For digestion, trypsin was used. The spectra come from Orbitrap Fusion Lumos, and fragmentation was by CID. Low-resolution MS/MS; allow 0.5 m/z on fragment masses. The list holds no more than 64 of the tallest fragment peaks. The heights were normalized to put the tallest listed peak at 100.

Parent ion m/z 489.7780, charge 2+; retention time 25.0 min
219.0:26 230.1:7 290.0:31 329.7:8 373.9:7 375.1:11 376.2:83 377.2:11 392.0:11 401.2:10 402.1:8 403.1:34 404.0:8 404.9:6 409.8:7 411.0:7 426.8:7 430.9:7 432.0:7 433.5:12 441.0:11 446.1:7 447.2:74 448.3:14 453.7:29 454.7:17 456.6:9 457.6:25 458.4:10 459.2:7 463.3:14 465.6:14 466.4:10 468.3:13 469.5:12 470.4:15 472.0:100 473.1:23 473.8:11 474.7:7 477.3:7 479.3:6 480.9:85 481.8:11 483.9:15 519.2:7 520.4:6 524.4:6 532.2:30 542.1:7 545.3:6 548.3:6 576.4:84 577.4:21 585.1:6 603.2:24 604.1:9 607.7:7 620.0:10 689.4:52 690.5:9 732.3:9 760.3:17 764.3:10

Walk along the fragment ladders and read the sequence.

Neutral precursor mass: 977.541 Da, from m/z 489.7780 at charge 2+.

Here is the y series, read from the C-terminus and starting from water plus a proton (19.018):
y1 376.2: +357.2 = K(+229.16)
y2 447.2: +71.0 = A
y3 576.4: +129.2 = E
y4 689.4: +113.0 = L/I
y5 760.3: +70.9 = A
MH+ - last y ion: 218.2 = a gap that could be A + F, or A + M(+15.99), or M + S

b series | from N-terminus | start H+ (1.007):
b2 219.0: +218.0 = a gap that could be A + F, or A + M(+15.99), or M + S
b3 290.0: +71.0 = A
b4 403.1: +113.1 = L/I
b5 532.2: +129.1 = E
b6 603.2: +71.0 = A
Last b ion to whole peptide (MH+, less water): 357.3 = K(+229.16)

From these steps alone: (218.0 Da)ALEAK[TMT6plex]. Read L as L or I.

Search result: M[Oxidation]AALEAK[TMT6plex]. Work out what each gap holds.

M[Oxidation]A accounts for the 218.0 gap (calc. 218.073).
The whole peptide comes to 977.542 Da, against 977.541 measured.

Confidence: very strong, 98%
Ion assignments: y1 = 376.2; y2 = 447.2; y3 = 576.4; y4 = 689.4; y5 = 760.3; b2 = 219.0; b3 = 290.0; b4 = 403.1; b5 = 532.2; b6 = 603.2; precursor-H2O²⁺ = 480.9; y1 M+1 = 377.2; b4 M+1 = 404.0; y2 M+1 = 448.3; y3 M+1 = 577.4; b6 M+1 = 604.1; y4 M+1 = 690.5